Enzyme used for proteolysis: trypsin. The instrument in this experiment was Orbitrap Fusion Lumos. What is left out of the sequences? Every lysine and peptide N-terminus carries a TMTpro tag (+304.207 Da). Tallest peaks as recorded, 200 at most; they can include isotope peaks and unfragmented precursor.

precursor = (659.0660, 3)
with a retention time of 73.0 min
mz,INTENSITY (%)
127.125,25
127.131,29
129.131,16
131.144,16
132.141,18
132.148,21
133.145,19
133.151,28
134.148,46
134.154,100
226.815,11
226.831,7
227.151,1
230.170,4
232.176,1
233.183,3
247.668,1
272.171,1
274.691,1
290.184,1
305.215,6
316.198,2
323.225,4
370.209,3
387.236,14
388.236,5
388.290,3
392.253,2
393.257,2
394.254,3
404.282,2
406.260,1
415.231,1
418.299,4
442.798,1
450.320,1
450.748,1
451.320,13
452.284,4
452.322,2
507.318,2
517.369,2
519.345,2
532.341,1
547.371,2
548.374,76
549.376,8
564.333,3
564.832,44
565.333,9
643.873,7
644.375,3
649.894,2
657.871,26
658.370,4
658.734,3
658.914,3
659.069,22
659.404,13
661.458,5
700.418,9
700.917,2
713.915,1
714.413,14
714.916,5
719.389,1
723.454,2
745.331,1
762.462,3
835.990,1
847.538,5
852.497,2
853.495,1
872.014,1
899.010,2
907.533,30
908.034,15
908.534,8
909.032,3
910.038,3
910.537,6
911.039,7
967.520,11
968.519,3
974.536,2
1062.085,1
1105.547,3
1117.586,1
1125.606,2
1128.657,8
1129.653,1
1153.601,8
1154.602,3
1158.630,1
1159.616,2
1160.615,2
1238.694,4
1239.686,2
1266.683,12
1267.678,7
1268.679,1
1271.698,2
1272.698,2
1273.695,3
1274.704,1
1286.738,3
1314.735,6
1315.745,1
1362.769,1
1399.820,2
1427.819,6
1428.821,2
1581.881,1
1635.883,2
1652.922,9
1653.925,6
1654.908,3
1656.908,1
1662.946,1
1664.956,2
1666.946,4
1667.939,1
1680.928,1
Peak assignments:
451.320,y1 +K
548.374,y2 +P
274.691,y2^2
661.458,y3 +I
847.538,y4 +W
762.462,y7^2 +KED
452.284,b1 +F
442.798,b2^2 +K
507.318,b3^2 +E
1128.657,b4 +D
564.832,b4^2
1314.735,b5 +W
1427.819,b6 +I
714.413,b6^2
1286.738,a5
1399.820,a6
659.069,precursor^3
305.215,cleaved tag
127.125,reporter
127.131,reporter
129.131,reporter
131.144,reporter
132.141,reporter
132.148,reporter
133.145,reporter
133.151,reporter
134.148,reporter
134.154,reporter
452.322,y1 iso1
549.376,y2 iso1
565.333,b4^2 iso1
659.404,precursor^3 iso1
714.916,b6^2 iso1
1129.653,b4 iso1
1315.745,b5 iso1
1428.821,b6 iso1
Match: FKEDWIPK
ID confidence: 99%
Elemental formula: C76[13C]21H150N14[15N]6O22
Precursor mass error: +0.1 ppm
Bond coverage: 7 of 7
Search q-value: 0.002
Precursor neutral mass: 1974.176 Da
Residues whose order the peaks leave open: none